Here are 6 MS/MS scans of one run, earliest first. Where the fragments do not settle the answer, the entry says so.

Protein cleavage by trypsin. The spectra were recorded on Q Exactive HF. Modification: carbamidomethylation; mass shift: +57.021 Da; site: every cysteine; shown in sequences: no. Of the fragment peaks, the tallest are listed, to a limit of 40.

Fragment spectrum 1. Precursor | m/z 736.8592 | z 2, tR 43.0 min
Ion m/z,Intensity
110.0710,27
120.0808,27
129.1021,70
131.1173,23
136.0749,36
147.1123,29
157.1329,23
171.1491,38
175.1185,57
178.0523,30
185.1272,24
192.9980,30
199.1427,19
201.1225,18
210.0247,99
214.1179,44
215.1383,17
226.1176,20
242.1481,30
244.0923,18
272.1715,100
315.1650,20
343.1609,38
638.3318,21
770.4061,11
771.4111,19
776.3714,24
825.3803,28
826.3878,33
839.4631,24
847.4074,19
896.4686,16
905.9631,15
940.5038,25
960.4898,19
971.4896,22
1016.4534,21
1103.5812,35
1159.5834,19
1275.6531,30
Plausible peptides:
* VNEISVDVDNDPR selected as M+1 [55%]
Precursor neutral mass: 1471.704 Da (M+1 peak)
Peak identities:
- y1, 175.12
- y2, 272.17
- y9, 1016.45
- b2, 214.12
- b3, 343.16
- a3, 315.17

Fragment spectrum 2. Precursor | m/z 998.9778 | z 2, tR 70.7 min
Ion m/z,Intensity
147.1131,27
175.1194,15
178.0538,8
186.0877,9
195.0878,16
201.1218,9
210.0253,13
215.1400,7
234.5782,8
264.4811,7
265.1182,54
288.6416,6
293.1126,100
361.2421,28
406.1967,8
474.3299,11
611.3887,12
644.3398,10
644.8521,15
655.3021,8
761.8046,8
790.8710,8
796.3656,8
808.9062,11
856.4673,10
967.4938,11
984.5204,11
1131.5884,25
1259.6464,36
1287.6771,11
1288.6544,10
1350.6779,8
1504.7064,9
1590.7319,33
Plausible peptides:
* YELSDEGAFQNMHITLK selected as M+1 [99%]
Theoretical neutral mass: 1994.9408 Da
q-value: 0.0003
Precursor neutral mass: 1995.941 Da (M+1 peak)
Peak identities:
- y1, 147.11
- y3, 361.24
- y4, 474.33
- y5, 611.39
- y7, 856.47
- y8, 984.52
- y9, 1131.59
- y11, 1259.65
- y14, 1590.73
- b2, 293.11
- b3, 406.20
- b13(2+), 761.80
- y8-NH3, 967.49
- a2, 265.12
- internal LS, 201.12
- internal IT, 215.14

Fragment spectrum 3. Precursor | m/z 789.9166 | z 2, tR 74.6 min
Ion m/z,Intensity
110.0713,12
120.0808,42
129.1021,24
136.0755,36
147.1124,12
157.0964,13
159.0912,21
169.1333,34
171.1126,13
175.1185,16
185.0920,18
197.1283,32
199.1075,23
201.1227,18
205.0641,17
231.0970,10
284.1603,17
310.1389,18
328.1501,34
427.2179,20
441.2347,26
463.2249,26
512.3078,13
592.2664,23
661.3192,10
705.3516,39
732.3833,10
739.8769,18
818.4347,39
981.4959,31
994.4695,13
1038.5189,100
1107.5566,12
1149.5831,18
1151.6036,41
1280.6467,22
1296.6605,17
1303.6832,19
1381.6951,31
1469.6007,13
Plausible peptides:
* VPTELGYLLESNSR selected as M+1 [99%]
Theoretical neutral mass: 1576.8097 Da
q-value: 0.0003
Precursor neutral mass: 1577.819 Da (M+1 peak)
Peak identities:
- y1, 175.12
- y4, 463.22
- y5, 592.27
- y6, 705.35
- y7, 818.43
- y8, 981.50
- y9, 1038.52
- y10, 1151.60
- y11, 1280.65
- y12, 1381.70
- y13(2+), 739.88
- b2, 197.13
- b4, 427.22
- a2, 169.13
- internal LG, 171.11
- internal PT, 199.11
- internal TE, 231.10
- internal PTE-H2O, 310.14
- internal PTE, 328.15
- internal PTEL, 441.23
- internal PTELGY, 661.32
- Imm-Y, 136.08

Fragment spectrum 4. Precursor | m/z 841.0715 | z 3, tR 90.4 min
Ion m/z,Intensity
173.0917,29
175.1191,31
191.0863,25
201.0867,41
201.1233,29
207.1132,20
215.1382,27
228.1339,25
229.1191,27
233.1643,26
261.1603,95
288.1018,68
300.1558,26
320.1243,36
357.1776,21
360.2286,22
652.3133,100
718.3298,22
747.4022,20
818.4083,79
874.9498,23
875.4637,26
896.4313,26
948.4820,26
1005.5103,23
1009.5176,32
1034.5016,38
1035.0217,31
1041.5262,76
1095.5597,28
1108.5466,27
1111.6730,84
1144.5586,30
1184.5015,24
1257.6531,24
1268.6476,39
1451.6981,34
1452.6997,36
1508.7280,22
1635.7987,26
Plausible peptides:
* MSSFGDFIALSDVCDKDTASLIK selected as M+1 [60%]
Precursor neutral mass: 2520.193 Da (M+1 peak)
Peak identities:
- y13, 1451.70
- y15, 1635.80
- y15(2+), 818.41
- y16(2+), 874.95
- y17(2+), 948.48
- y19(2+), 1034.50
- b3-H2O, 288.10
- a2, 191.09
- y13 iso1, 1452.70

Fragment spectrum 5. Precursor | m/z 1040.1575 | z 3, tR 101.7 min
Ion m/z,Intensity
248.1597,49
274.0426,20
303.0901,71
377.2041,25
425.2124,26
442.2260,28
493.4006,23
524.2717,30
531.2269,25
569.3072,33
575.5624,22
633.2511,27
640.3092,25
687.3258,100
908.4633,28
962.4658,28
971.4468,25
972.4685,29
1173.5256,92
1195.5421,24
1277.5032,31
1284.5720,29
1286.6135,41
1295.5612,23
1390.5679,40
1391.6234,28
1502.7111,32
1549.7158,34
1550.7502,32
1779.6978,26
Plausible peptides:
* ACADLANCAGDTGILLSQLSDNGIYFETK selected as M+1 [85%]
Theoretical neutral mass: 3116.4431 Da
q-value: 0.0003
Precursor neutral mass: 3117.451 Da (M+1 peak)
Peak identities:
- y2, 248.16
- y3, 377.20
- y4, 524.27
- y5, 687.33
- y10, 1173.53
- y11, 1286.61
- b5, 531.23
- b13, 1277.50
- b14, 1390.57

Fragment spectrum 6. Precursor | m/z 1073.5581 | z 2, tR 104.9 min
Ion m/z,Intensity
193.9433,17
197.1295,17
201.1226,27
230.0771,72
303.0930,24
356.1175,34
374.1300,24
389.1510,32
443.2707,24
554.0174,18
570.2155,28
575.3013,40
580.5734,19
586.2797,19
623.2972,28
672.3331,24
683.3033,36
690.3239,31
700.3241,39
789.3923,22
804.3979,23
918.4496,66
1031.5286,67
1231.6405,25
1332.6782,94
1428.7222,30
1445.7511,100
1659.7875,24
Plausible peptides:
* NDGSVNILTSLLEVDDVDVK selected as M+1 [99%]
Theoretical neutral mass: 2144.0849 Da
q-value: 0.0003
Precursor neutral mass: 2145.102 Da (M+1 peak)
Peak identities:
- y5, 575.30
- y6, 690.32
- y7, 789.39
- y8, 918.45
- y9, 1031.53
- y11, 1231.64
- y12, 1332.68
- y13, 1445.75
- b2, 230.08
- b4, 374.13
- b7, 700.32
- y6-H2O, 672.33
- y13-NH3, 1428.72
- b4-H2O, 356.12
- b6-NH3, 570.22
- b7-NH3, 683.30
- internal SL, 201.12